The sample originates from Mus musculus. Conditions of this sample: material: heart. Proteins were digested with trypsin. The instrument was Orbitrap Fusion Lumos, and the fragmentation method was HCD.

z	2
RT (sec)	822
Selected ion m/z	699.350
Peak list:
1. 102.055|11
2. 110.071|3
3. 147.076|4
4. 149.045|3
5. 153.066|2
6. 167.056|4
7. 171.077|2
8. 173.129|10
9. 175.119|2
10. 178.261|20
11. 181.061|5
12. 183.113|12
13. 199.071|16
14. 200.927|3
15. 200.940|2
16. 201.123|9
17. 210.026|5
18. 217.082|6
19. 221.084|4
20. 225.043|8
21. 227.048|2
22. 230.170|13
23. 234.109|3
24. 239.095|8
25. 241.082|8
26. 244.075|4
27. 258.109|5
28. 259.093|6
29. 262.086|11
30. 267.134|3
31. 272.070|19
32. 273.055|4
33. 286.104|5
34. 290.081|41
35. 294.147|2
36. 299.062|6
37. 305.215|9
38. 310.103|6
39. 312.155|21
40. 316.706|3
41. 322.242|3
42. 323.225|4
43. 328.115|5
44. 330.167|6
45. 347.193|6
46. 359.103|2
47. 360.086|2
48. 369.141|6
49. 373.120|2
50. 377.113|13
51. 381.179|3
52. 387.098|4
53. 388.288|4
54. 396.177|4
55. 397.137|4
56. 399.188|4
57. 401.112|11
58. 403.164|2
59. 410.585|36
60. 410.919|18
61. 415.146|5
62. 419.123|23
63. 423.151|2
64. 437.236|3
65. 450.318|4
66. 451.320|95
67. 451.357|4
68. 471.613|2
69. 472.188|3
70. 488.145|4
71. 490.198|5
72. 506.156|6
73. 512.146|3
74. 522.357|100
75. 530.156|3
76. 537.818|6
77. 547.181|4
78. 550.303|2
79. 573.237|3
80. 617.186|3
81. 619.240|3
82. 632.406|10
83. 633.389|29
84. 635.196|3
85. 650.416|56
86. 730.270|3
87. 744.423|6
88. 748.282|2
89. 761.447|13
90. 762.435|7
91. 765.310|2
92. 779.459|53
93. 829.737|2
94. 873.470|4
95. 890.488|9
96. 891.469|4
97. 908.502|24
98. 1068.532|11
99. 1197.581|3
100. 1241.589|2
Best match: LSEC[+57.0215]EEQAK[+304.2071] (almost certain, 99%)
Chemical formula: C51[13C]7H97N13[15N]2O22S
Calculated monoisotopic mass: 1396.6829 Da
Bonds covered: 7 of 8
Source protein: Staphylococcal nuclease domain-containing protein 1 (Snd1, Q78PY7)
Position in protein: 149-157
Taxon: Mus musculus
Measured neutral mass: 1396.685 Da
Residues whose order the peaks leave open: L1-S2
Fragment ions: E immonium (102.055), a2 (173.129), b2-H2O (183.113), SE-H2O internal (199.071), b2 (201.123), SE internal (217.082), EE-H2O internal (241.082), EQ internal (258.109), EE internal (259.093), EC[+57.0215]-CO internal (262.086), EC[+57.0215]-H2O internal (272.070), EC[+57.0215] internal (290.081), whole tag (305.215), b3-H2O (312.155), b3 (330.167), SEC[+57.0215]-H2O internal (359.103), SEC[+57.0215] internal (377.113), EC[+57.0215]E-H2O internal (401.112), EC[+57.0215]E internal (419.123), y1 (451.320), b4-H2O (472.188), b4 (490.198), SEC[+57.0215]E internal (506.156), y2 (522.357), C[+57.0215]EEQ internal (547.181), b5 (619.240), y3-H2O (632.406), y3-NH3 (633.389), y3 (650.416), b6-H2O (730.270), b6 (748.282), y4-H2O (761.447), y4-NH3 (762.435), y4 (779.459), y5-H2O (890.488), y5-NH3 (891.469), y5 (908.502), y6 (1068.532), y7 (1197.581)